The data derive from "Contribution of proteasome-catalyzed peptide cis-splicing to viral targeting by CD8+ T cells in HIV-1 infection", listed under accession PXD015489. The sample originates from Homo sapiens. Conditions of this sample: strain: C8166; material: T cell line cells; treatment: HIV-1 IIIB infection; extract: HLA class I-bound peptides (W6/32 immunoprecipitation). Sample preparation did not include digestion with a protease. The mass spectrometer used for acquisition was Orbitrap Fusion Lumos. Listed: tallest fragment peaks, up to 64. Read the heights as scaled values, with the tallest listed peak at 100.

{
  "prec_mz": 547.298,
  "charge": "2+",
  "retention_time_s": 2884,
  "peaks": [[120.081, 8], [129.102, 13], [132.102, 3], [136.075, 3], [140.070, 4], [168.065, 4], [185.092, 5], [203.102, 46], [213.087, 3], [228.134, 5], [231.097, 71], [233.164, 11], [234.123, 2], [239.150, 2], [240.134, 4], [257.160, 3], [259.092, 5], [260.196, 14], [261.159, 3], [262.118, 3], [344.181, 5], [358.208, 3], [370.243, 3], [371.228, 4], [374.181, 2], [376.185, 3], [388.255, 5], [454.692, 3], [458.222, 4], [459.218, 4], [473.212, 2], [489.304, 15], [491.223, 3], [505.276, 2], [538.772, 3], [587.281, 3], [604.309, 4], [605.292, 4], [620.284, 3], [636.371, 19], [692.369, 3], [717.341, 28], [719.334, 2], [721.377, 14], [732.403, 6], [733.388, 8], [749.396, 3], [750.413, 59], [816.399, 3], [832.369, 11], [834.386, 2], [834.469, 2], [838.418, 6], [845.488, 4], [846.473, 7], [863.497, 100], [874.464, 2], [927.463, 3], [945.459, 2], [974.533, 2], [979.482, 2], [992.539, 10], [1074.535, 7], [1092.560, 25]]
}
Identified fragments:
ion	m/z
y_7	863.50
b_2	231.10
y_6	750.41
a_2	203.10
y_5	636.37
y_4	489.30
y_2	260.20
y_8	992.54
imm(F)	120.08
y_6-NH3	733.39
y_7-NH3	846.47
y_6-H2O	732.40
b_3	344.18
internal IN	228.13
y_3	388.26
y_3-NH3	371.23
b_4	458.22
b_5	605.29
y_7-H2O	845.49
y_1	132.10
internal TQK	358.21
internal QK	257.16
b_2-H2O	213.09
internal NF	262.12
b_5-H2O	587.28
y_3-H2O	370.24
internal NFTQ	491.22
y_8-H2O	974.53
internal NF-CO	234.12
b_8-NH3	945.46
internal FTQK	505.28
Match: TEINFTQKL (0.99)
Mods: none | Bonds covered: 8 of 8 | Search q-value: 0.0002 | Measured neutral mass: 1092.581 Da